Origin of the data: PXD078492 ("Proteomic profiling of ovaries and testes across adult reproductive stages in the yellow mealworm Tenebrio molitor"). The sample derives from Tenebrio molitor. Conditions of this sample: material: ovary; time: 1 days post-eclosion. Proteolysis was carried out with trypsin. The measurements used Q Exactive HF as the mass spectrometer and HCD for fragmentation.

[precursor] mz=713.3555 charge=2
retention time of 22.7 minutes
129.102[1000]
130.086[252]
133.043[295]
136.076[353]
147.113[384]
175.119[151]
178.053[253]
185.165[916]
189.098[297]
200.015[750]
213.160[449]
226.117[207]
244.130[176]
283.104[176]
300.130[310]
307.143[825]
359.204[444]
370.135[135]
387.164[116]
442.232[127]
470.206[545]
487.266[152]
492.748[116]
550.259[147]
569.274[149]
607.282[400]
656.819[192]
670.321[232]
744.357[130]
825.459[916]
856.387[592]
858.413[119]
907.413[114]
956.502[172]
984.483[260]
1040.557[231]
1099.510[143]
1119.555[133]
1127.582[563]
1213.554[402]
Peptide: LVNDKGETVYC[+57.0215]K
Probability correct: 99%
Alternatives: none
Modifications: carbamidomethylation on C11
Molecular formula: C61H100N16O21S
Error: -0.4 ppm
Intensity explained: 62%
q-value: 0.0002
Protein match: Catalase core domain-containing protein (GEV33_012579, A0A8J6H8U8)
Position in protein: 218-229
Precursor neutral mass: 1424.696 Da
Stretches of unproven order: G6-E7
Assigned peaks: 129.102 [y1-H2O+], 130.086 [y1-NH3+], 133.043 [Imm-C(cam)], 136.076 [Imm-Y], 147.113 [y1+], 185.165 [a2+], 213.160 [b2+], 244.130 [internal DK], 307.143 [y2+], 442.232 [b4+], 470.206 [y3+], 492.748 [y8++], 550.259 [y9++], 569.274 [y4+], 607.282 [y10++], 656.819 [y11++], 670.321 [y5+], 856.387 [y7+], 956.502 [b9+], 984.483 [y8+], 1099.510 [y9+], 1119.555 [b10+], 1213.554 [y10+]